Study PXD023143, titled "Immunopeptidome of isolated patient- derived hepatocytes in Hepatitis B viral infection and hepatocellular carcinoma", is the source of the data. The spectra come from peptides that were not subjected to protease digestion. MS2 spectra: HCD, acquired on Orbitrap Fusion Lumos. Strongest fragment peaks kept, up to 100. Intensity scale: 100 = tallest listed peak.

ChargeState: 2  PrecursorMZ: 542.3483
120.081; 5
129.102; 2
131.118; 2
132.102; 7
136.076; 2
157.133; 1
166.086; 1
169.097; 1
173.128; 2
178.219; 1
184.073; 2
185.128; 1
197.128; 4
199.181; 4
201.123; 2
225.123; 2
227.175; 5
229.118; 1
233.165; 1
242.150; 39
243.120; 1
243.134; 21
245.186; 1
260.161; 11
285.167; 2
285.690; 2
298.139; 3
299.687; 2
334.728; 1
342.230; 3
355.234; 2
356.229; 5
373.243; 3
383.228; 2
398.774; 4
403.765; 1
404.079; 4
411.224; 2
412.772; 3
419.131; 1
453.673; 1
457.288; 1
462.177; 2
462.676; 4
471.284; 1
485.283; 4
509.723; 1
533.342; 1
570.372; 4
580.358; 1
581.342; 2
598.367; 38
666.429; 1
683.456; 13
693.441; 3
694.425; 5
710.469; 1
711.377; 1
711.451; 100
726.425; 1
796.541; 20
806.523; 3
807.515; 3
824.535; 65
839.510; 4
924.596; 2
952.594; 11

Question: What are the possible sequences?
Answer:
1. QRSLLLLQL (99%)

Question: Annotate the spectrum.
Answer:
132.102  y1
173.128  int(SL-CO)
199.181  int(LL-CO)
201.123  int(SL)
227.175  int(LL)
242.150  y2-H2O
243.134  y2-NH3
260.161  y2
285.167  b2
299.687  b5(2+)
355.234  y3-H2O
356.229  b6(2+)
373.243  y3
403.765  b7-H2O(2+)
412.772  b7(2+)
457.288  a4
485.283  b4
533.342  prec-H2O(2+)
570.372  a5
580.358  b5-H2O
581.342  b5-NH3
598.367  b5
683.456  a6
693.441  b6-H2O
694.425  b6-NH3
711.451  b6
796.541  a7
806.523  b7-H2O
807.515  b7-NH3
824.535  b7
924.596  a8
952.594  b8

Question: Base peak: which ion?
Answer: Ion: b6. m/z: 711.451. Corresponds to the first 6 residues (QRSLLL), charge 1+.

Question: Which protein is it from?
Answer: Cation-independent mannose-6-phosphate receptor (IGF2R, P11717), residues 20 to 28.

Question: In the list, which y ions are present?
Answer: y1, y2 and y3.

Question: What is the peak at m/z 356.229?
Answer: That peak, m/z 356.229, is b6(2+): the first 6 residues (QRSLLL), charge 2+.